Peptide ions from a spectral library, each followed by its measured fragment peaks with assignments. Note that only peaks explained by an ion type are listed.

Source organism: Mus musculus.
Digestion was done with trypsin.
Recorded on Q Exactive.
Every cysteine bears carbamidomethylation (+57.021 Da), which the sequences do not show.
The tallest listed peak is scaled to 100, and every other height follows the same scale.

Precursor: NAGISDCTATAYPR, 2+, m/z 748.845
[158.092,9%] [a2],[169.061,7%] [b2-NH3],[175.118,7%] [y1],
[186.087,57%] [b2],[243.109,47%] [b3],[272.171,11%] [y2],
[607.320,11%] [y5],[678.346,9%] [y6],[939.430,24%] [y8],
[1054.459,22%] [y9],[1141.496,100%] [y10],[1311.590,15%] [y12]
Certainty: 99%

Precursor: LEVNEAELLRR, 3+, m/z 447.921
[175.119,27%] [y1],[214.118,7%] [internal VN],[215.139,45%] [a2],
[216.098,2%] [internal NE-CO],[226.081,2%] [internal NE-H2O],[243.134,24%] [b2],
[244.093,8%] [internal NE],[279.198,3%] [y4(2+)],[343.160,2%] [internal EVN],
[379.237,18%] [y6(2+)],[427.280,3%] [y3-NH3],[443.763,10%] [y7(2+)],
[492.268,3%] [y8-NH3(2+)],[500.780,42%] [y8(2+)],[540.361,8%] [y4-NH3],
[541.799,2%] [y9-NH3(2+)],[550.315,100%] [y9(2+)],[557.386,3%] [y4],
[605.831,17%] [y10-H2O(2+)],[614.835,58%] [y10(2+)],[669.406,10%] [y5-NH3],
[740.444,11%] [y6-NH3],[869.481,7%] [y7-NH3],[983.524,6%] [y8-NH3]
Certainty: 99%

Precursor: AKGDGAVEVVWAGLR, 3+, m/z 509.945
[158.092,10%] [y1-NH3],[159.092,36%] [immonium W],[175.119,90%] [y1],
[183.113,11%] [b2-NH3],[345.225,19%] [y3],[416.263,45%] [y4],
[500.249,21%] [b6],[599.316,22%] [b7],[602.341,100%] [y5],
[701.416,45%] [y6],[728.364,34%] [b8],[827.426,23%] [b9]
Certainty: 99%

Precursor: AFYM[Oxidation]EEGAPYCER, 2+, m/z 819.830
[175.119,27%] [y1],[191.118,11%] [a2],[219.113,25%] [b2],
[311.107,11%] [internal YM[Oxidation]],[382.175,25%] [b3],[724.304,100%] [y5],
[852.368,76%] [y7],[981.415,42%] [y8],[1110.456,67%] [y9]
Certainty: 99%

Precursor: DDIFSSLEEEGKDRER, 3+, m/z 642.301
[158.092,1%] [y1-NH3],[173.128,5%] [internal SL-CO],[175.071,1%] [internal SS],
[175.119,12%] [y1],[201.123,6%] [internal SL],[203.066,7%] [a2],
[215.139,2%] [internal LE-CO],[231.061,19%] [b2],[233.165,4%] [internal IF-CO],
[243.133,1%] [internal LE],[261.160,1%] [internal IF],[286.152,1%] [y2-H2O],
[316.150,4%] [a3],[344.145,11%] [b3],[380.707,2%] [y6(2+)],
[445.227,2%] [y7(2+)],[460.263,9%] [y3],[509.749,6%] [y8(2+)],
[574.271,5%] [y9(2+)],[630.809,9%] [y10(2+)],[665.812,3%] [y11-NH3(2+)],
[674.326,22%] [y11(2+)],[708.836,6%] [y12-H2O(2+)],[709.336,9%] [y12-NH3(2+)],
[717.844,67%] [y12(2+)],[743.383,4%] [y6-NH3],[760.410,4%] [y6],
[782.374,9%] [y13-H2O(2+)],[782.868,12%] [y13-NH3(2+)],[791.379,100%] [y13(2+)],
[847.919,10%] [y14(2+)]
Certainty: 99%

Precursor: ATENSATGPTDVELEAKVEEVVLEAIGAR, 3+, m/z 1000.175
[155.082,25%] [b2-H2O],[171.112,8%] [internal IG],[173.092,7%] [b2],
[175.119,16%] [y1],[199.107,9%] [internal PT],[200.139,9%] [internal AK],
[216.096,7%] [internal EN-CO],[231.097,8%] [internal TE],[244.093,12%] [internal EN],
[284.124,8%] [b3-H2O],[303.176,13%] [y3],[485.201,11%] [b5-H2O],
[487.299,29%] [y5],[503.209,13%] [b5],[556.243,10%] [b6-H2O],
[616.342,11%] [y6],[729.427,30%] [y7],[828.491,11%] [y8],
[994.508,13%] [parent-NH3(3+)],[1056.601,13%] [y10],[1134.108,29%] [y21(2+)],
[1134.616,58%] [y21(2+) iso1],[1162.622,50%] [y22(2+)],[1185.643,52%] [y11],
[1213.136,47%] [y23(2+)],[1213.638,100%] [y23(2+) iso1],[1248.671,49%] [y24(2+)],
[1284.708,59%] [y12],[1292.172,17%] [y25(2+)],[1349.193,15%] [y26(2+)],
[1412.805,31%] [y13],[1483.846,35%] [y14]
Certainty: 99%